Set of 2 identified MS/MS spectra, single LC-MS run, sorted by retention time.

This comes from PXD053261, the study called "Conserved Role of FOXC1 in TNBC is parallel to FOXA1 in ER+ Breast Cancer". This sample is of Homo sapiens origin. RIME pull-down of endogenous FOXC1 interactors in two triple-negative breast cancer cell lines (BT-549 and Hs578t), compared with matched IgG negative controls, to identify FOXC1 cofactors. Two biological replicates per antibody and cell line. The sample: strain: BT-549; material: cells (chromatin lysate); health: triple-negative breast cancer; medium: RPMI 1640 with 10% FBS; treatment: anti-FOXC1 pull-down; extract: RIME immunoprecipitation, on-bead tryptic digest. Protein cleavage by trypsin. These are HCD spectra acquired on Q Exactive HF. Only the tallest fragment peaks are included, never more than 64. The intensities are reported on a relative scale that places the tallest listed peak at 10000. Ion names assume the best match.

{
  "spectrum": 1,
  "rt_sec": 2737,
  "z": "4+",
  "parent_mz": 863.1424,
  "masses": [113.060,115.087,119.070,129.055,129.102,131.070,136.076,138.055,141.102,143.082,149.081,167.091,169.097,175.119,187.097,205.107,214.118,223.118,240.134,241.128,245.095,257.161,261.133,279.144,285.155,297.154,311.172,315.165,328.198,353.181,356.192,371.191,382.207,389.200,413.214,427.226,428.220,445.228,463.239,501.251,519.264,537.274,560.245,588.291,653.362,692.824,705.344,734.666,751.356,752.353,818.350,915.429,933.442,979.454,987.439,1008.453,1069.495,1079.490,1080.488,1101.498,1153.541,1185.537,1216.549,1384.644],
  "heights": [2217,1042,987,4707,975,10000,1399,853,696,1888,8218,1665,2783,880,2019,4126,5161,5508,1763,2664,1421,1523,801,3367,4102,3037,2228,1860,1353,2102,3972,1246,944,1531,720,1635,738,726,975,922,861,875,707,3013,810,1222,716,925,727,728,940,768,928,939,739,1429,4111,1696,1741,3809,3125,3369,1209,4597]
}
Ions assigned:
y1 +R 175.119
y6 588.291
y7 +Y 751.356
y9 +EQ 1008.453
y10 +A 1079.490
y11 +H 1216.549
y13 +PA 1384.644
y13++ 692.824
y18++ 979.454
y20++ +PM[Oxidation] 1101.498
y20+++ 734.666
y22++ +PA 1185.537
b2 +AA 143.082
b3 +A 214.118
b4 +A 285.155
b5 +A 356.192
b6 +A 427.226
b12 933.442
b13 +M[Oxidation] 1080.488
y14-H2O++ 752.353
y20-CH4SO++ 1069.495
y22-CH4SO++ 1153.541
b12-H2O 915.429
a2 115.087
a4 257.161
a5 328.198
immonium Y 136.076
Suggested sequence: AAAAAAGGGYTAM[Oxidation]PAPM[Oxidation]SVYSHPAHAEQYPGGMAR (0.90)
Theoretical neutral mass: 3448.5387 Da
Precursor mass error: +0.5 ppm

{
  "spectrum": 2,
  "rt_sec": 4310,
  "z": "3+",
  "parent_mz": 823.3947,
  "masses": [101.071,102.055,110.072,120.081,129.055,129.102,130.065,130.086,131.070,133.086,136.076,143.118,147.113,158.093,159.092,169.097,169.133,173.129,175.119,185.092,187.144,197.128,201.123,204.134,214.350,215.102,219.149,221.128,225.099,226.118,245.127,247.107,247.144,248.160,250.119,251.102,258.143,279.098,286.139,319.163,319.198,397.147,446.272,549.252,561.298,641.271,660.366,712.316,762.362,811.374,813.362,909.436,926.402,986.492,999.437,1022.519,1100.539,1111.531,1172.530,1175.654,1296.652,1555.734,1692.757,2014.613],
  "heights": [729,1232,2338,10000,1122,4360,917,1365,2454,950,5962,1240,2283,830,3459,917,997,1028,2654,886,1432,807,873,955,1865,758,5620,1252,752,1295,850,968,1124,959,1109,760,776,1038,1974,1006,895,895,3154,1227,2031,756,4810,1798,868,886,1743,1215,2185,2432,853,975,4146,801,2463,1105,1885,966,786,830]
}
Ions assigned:
y1 +R 175.119
y4 +TAV 446.272
y5 +D 561.298
y6 +V 660.366
y8 +YY 986.492
y9 +N 1100.539
y11 +PV 1296.652
y14 +SGD 1555.734
y20++ 1111.531
b2 +FV 247.144
b11 1172.530
y1-NH3 158.093
a2 219.149
PV-CO internal 169.133
PV internal 197.128
VD internal 215.102
HS internal 225.099
DGL internal 286.139
HSGD internal 397.147
immonium H 110.072
immonium F 120.081
immonium Y 136.076
Suggested sequence: FVDGLMIHSGDPVNYYVDTAVR (0.90)
Theoretical neutral mass: 2467.1842 Da
Precursor mass error: -8.9 ppm